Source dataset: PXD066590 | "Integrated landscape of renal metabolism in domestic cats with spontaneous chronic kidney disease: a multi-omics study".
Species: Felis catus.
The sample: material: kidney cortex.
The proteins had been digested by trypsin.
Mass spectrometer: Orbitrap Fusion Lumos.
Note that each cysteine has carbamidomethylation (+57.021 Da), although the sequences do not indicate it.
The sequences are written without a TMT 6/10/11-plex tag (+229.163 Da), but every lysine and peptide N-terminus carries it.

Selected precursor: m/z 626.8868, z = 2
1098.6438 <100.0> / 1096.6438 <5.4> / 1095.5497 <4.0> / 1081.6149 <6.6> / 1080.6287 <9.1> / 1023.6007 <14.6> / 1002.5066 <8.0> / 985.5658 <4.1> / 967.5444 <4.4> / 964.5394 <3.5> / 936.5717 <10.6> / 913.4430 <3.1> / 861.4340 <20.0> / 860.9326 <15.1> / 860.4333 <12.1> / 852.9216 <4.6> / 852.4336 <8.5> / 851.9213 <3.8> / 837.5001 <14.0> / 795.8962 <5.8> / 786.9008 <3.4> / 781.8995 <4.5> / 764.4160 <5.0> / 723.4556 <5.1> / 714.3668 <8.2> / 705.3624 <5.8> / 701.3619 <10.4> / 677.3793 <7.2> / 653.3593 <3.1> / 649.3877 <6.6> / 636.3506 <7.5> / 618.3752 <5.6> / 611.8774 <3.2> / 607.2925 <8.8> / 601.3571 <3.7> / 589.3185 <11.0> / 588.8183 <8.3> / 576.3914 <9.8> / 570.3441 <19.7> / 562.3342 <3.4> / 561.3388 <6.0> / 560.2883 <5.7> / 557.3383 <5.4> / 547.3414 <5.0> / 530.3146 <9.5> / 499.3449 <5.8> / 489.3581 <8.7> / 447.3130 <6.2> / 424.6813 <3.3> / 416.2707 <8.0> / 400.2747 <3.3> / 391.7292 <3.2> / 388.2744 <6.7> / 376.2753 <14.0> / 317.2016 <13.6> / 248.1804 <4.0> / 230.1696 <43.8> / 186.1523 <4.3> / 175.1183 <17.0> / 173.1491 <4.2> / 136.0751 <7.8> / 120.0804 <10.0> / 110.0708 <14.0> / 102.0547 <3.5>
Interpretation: SVNFSKL
Chance of being right: 0.99
Alternatives: none found
Modified residues: only the fixed ones
Elemental formula: C52[13C]8H99N11[15N]2O15
Calculated mass: 1251.7593 Da
Bond coverage: 6 of 6
Source protein: Enoyl-CoA hydratase 1 (ECH1, A0ABI8AAK7)
Protein's organism: Felis catus
Measured neutral mass: 1251.759 Da
Order taken from the database: none
Assigned peaks:
1098.6438 <100.0> n/a / 1096.6438 <5.4> n/a / 1095.5497 <4.0> n/a / 1081.6149 <6.6> n/a / 1080.6287 <9.1> n/a / 1023.6007 <14.6> n/a / 1002.5066 <8.0> n/a / 985.5658 <4.1> n/a / 967.5444 <4.4> n/a / 964.5394 <3.5> n/a / 936.5717 <10.6> y(6) / 913.4430 <3.1> n/a / 861.4340 <20.0> n/a / 860.9326 <15.1> n/a / 860.4333 <12.1> n/a / 852.9216 <4.6> n/a / 852.4336 <8.5> n/a / 851.9213 <3.8> n/a / 837.5001 <14.0> y(5) / 795.8962 <5.8> n/a / 786.9008 <3.4> n/a / 781.8995 <4.5> n/a / 764.4160 <5.0> b(5) / 723.4556 <5.1> y(4) / 714.3668 <8.2> n/a / 705.3624 <5.8> n/a / 701.3619 <10.4> n/a / 677.3793 <7.2> b(4) / 653.3593 <3.1> n/a / 649.3877 <6.6> a(4) / 636.3506 <7.5> n/a / 618.3752 <5.6> p-NH3++ / 611.8774 <3.2> n/a / 607.2925 <8.8> n/a / 601.3571 <3.7> n/a / 589.3185 <11.0> n/a / 588.8183 <8.3> n/a / 576.3914 <9.8> y(3) / 570.3441 <19.7> n/a / 562.3342 <3.4> n/a / 561.3388 <6.0> b(6)++ / 560.2883 <5.7> n/a / 557.3383 <5.4> n/a / 547.3414 <5.0> n/a / 530.3146 <9.5> b(3) / 499.3449 <5.8> n/a / 489.3581 <8.7> y(2) / 447.3130 <6.2> n/a / 424.6813 <3.3> n/a / 416.2707 <8.0> b(2) / 400.2747 <3.3> n/a / 391.7292 <3.2> n/a / 388.2744 <6.7> a(2) / 376.2753 <14.0> n/a / 317.2016 <13.6> b(1) / 248.1804 <4.0> n/a / 230.1696 <43.8> intact tag / 186.1523 <4.3> n/a / 175.1183 <17.0> n/a / 173.1491 <4.2> n/a / 136.0751 <7.8> n/a / 120.0804 <10.0> imm. F / 110.0708 <14.0> n/a / 102.0547 <3.5> n/a